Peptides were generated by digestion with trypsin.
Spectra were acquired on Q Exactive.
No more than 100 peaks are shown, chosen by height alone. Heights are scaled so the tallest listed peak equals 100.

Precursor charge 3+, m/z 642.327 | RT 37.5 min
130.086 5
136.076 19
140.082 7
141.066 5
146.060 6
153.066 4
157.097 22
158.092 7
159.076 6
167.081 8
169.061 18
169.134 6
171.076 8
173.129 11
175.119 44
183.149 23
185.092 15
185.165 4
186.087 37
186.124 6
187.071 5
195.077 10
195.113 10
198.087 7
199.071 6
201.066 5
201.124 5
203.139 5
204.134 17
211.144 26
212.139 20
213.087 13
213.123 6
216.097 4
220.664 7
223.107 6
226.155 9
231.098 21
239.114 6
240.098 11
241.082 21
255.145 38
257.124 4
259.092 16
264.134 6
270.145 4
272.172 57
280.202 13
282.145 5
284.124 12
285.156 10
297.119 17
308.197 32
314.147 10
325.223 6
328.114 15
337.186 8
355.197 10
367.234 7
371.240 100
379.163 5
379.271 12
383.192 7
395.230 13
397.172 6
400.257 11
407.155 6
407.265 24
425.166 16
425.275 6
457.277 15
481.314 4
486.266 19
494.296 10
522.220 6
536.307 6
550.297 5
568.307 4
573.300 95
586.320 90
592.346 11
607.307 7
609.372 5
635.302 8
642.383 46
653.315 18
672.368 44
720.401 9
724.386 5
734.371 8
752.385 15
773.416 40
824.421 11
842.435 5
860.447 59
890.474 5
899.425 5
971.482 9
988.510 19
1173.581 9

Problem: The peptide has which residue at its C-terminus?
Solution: Residue: arginine (R).

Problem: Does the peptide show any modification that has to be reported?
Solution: No modification to report.

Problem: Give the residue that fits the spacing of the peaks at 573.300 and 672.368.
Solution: Delta = 99.068; match: valine (V) (residue mass 99.068).

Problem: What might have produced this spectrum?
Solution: EESPPLVGQQSTVSDVPR, near certain

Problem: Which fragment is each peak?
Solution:
371.240,y3+
573.300,y5+
860.447,y8+
272.172,y2+
672.368,y6+
175.119,y1+
773.416,y7+
255.145,y2-NH3+
186.087,int. GQ
308.197,int. PPL
211.144,int. PL
407.265,int. PPLV
183.149,int. PL-CO
157.097,int. VG
241.082,b2-H2O+
231.098,a2+
486.266,y4+
988.510,y9+
653.315,b6+
425.166,b4-H2O+
259.092,b2+
752.385,b7+
328.114,b3-H2O+
185.092,int. SP
395.230,int. SPPL
173.129,int. TV-CO
592.346,int. PPLVGQ
314.147,int. GQQ
195.113,int. PP
285.156,int. VGQ
1173.581,y11+
971.482,y9-NH3+
734.371,b7-H2O+
635.302,b6-H2O+
167.081,int. SP-H2O
198.087,int. QS-H2O
158.092,y1-NH3+
367.234,int. PLVG
186.124,y3++
264.134,int. SPP-H2O
522.220,b5-H2O+
842.435,y8-H2O+
282.145,int. SPP
724.386,a7+
201.124,int. TV
257.124,int. QQ
216.097,int. QS

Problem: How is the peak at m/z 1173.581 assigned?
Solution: The peak at m/z 1173.581 is y11+: the last 11 residues (GQQSTVSDVPR), charge 1+.

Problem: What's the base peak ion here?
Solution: That peak, m/z 371.240, is y3+: the last 3 residues (VPR), charge 1+.